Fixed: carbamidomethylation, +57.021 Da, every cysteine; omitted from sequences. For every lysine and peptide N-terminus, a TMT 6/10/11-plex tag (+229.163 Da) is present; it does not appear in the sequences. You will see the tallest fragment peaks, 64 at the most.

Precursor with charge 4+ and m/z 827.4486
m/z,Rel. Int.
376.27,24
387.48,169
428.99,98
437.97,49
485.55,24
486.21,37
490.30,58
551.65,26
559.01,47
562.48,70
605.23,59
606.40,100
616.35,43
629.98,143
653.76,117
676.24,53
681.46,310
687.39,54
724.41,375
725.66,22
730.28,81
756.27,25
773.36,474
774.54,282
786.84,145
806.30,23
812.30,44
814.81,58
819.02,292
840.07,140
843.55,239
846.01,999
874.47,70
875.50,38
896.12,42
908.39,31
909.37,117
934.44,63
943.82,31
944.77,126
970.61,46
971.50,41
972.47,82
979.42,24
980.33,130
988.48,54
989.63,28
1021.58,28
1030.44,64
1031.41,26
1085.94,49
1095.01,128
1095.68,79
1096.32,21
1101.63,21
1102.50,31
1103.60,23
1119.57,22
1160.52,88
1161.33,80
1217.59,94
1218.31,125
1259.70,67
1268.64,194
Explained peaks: 376.27 [y1]; 387.48 [y5++]; 559.01 [b6++]; 605.23 [y3]; 676.24 [y4]; 730.28 [b9++]; 773.36 [y5]; 774.54 [y5 isotope]; 786.84 [b10++]; 874.47 [y6]; 875.50 [y6 isotope]; 972.47 [y16-H2O++]; 988.48 [y7]; 989.63 [y7 isotope]; 1095.01 [b16++]; 1096.32 [y18++]; 1101.63 [y8-H2O]; 1102.50 [y8-NH3]; 1103.60 [y8-NH3 isotope]; 1119.57 [y8]; 1160.52 [b17++]; 1217.59 [b18++]
Candidates:
#1 LFGKPDDNLLIMAATEMNTPADNK - near certain
Calculated mass: 3305.7608 Da
Mass error: +1.4 ppm
Matched intensity: 30%
Backbone bonds with an ion: 10 of 23
Neutral mass: 3305.765 Da

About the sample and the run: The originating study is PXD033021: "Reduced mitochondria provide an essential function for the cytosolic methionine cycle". Origin (species): Paratrimastix pyriformis. Recorded for this sample: material: cells; tmt channels: differential centrifugation subcellular fractions (LOPIT). enzyme=trypsin. Note that the data were acquired on Orbitrap Fusion with CID fragmentation. Fragment m/z values are accurate only to about 0.5.